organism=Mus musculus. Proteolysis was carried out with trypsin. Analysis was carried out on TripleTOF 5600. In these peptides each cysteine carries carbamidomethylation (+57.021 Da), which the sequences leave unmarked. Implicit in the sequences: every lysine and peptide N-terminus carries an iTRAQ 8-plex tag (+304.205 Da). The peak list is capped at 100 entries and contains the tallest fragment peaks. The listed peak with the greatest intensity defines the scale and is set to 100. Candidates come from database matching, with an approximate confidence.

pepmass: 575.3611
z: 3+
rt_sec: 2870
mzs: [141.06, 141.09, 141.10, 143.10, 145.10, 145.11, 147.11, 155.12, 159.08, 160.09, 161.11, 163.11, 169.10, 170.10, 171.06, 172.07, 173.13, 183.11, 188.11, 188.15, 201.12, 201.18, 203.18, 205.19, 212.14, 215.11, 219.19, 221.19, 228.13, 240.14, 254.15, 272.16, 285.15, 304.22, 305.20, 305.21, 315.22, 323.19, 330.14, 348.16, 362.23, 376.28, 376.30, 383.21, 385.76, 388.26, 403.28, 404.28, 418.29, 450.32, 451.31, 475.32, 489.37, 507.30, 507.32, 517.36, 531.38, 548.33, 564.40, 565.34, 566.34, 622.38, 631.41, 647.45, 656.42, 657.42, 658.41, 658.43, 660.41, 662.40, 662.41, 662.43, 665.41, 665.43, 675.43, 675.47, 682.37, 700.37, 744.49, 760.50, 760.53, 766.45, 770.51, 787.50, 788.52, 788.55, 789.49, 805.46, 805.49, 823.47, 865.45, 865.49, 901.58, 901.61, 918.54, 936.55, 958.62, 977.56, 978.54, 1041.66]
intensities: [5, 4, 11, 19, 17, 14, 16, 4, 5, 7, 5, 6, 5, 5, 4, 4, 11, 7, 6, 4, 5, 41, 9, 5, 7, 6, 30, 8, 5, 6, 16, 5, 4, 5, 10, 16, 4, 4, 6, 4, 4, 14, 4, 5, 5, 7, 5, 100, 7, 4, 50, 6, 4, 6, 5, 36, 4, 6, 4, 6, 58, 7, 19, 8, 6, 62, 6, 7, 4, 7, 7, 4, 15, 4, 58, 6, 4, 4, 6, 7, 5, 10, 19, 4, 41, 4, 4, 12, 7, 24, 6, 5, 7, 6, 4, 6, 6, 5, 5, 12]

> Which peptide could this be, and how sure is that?
VIGTLLGTVDK, 99%

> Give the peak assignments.
y1 (451.31), y2 (566.34), y3 (665.41), y4 (766.45), y5 (823.47), y6 (936.55), b1 (404.28), b2 (517.36), b4 (675.43), b5 (788.52), b7 (958.62), y2-H2O (548.33), y5-H2O (805.46), y6-H2O (918.54), b4-H2O (657.42), b8-H2O (1041.66), a1 (376.28), a2 (489.37), internal TV-CO (173.13), internal TV (201.12)